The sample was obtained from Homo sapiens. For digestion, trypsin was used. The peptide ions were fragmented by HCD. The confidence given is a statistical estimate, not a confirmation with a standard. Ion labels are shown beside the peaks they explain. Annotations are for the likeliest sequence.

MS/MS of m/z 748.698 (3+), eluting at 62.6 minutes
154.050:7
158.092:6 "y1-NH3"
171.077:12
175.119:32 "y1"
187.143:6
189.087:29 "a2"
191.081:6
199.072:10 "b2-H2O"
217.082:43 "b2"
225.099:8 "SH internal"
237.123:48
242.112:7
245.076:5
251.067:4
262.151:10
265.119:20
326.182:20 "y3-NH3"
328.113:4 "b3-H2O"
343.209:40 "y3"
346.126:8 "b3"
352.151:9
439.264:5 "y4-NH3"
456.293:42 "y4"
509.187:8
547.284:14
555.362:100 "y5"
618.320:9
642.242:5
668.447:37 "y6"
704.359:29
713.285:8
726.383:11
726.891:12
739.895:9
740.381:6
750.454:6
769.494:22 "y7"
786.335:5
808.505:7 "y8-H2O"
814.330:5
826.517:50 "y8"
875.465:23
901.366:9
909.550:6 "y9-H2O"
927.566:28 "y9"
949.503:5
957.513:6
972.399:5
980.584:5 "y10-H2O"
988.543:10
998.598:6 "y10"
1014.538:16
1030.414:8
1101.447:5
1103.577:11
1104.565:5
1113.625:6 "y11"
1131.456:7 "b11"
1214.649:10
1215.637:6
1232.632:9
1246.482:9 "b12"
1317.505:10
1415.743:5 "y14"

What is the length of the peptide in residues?
22 residues long.

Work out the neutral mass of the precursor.
The value is 2243.072 Da, the product of (m/z − 1.00728) and 3.

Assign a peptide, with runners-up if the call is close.
SEESTASHSSQDATGTIVLPAR [0.99]